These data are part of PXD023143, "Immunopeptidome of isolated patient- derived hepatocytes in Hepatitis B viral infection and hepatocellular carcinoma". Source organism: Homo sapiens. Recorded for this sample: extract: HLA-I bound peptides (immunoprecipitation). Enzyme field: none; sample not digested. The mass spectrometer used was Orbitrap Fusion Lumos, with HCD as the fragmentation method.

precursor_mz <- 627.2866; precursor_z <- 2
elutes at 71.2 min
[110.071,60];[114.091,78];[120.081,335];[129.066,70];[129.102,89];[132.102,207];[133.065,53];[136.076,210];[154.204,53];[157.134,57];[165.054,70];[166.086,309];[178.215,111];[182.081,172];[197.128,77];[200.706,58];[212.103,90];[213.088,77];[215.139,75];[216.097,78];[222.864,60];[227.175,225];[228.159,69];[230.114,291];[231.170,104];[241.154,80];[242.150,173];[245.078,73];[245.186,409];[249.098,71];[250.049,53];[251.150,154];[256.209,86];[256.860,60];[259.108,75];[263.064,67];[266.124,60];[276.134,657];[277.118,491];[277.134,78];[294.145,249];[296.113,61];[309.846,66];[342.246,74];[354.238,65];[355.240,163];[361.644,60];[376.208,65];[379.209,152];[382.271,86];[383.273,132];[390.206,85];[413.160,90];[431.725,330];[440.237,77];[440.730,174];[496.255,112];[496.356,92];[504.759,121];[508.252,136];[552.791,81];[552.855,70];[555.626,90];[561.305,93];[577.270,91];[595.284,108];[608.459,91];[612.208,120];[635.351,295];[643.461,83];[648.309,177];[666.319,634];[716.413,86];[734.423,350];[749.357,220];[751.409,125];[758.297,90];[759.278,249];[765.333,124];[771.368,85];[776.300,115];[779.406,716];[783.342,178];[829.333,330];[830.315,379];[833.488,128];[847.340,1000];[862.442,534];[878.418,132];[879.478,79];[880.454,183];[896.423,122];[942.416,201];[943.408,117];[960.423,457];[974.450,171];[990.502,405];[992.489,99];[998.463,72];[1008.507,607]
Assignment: QHM[Oxidation]TDFAIQF - almost certain
Mass error: +3.2 ppm
Share of listed intensity explained: 33%
Protein: AP-2 complex subunit beta (AP2B1, P63010)
Residues: 748-757
Assignments:
847.340,b7+
276.134,y2-H2O+
277.118,y2-NH3+
960.423,b8+
830.315,b7-NH3+
120.081,imm. F
829.333,b7-H2O+
166.086,y1+
759.278,b6-NH3+
294.145,y2+
942.416,b8-H2O+
783.342,b7-CH4SO+
896.423,b8-CH4SO+
612.208,b5-NH3+
776.300,b6+
413.160,b3+
758.297,b6-H2O+
390.206,y3-NH3+
249.098,b2-NH3+
266.124,b2+
110.071,imm. H
Probably mixed in: IHQESALTQLL (2+, m/z 626.85): y1+ 132.102, y2+ 245.186, b2+ 251.150, b3+ 379.209, b4+ 508.252, b5+ 595.284, b6+ 666.319, b7+ 779.406, b8+ 880.454, b9+ 1008.507